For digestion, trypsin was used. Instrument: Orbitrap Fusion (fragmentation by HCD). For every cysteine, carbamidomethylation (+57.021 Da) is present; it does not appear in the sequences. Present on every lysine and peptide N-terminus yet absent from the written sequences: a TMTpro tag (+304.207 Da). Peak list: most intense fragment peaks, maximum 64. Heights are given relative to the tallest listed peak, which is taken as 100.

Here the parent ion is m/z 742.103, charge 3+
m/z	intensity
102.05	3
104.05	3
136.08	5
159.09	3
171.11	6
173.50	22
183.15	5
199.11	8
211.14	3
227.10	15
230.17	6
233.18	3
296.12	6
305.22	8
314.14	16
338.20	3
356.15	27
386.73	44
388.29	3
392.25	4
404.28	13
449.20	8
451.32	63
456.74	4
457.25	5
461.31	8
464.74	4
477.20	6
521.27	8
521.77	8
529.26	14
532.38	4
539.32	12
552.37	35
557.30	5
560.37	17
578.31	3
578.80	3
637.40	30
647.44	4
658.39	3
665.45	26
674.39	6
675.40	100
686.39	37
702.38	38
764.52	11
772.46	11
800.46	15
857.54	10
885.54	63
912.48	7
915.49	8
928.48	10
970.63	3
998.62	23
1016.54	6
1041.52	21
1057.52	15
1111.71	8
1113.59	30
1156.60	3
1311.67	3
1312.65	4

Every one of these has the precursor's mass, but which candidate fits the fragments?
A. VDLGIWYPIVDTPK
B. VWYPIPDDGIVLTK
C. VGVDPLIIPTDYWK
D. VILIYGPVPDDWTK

C
Count the b and y ions that match: 2 for A, 5 for B, 15 for C and 3 for D.

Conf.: high
Assignments:
136.08,Y immonium
159.09,W immonium
171.11,int PT-CO
183.15,int PL-CO
199.11,int PT
211.14,int PL
296.12,int PTD-H2O
305.22,tag ion
314.14,int PTD
404.28,b1
451.32,y1
461.31,b2
477.20,int PTDY
532.38,a3
557.30,y6^2+
560.37,b3
637.40,y2
675.40,b4
772.46,b5
800.46,y3
857.54,a6
885.54,b6
915.49,y4
970.63,a7
998.62,b7
1016.54,y5
1111.71,b8
1113.59,y6
Another precursor seems to contribute: SFYPEEVSSMVLTK, charge 3, m/z 742.41; its peaks: b2 539.32, y2 552.37, y3 665.45, b3 702.38, y4 764.52, b5 928.48, b6 1057.52, b7 1156.60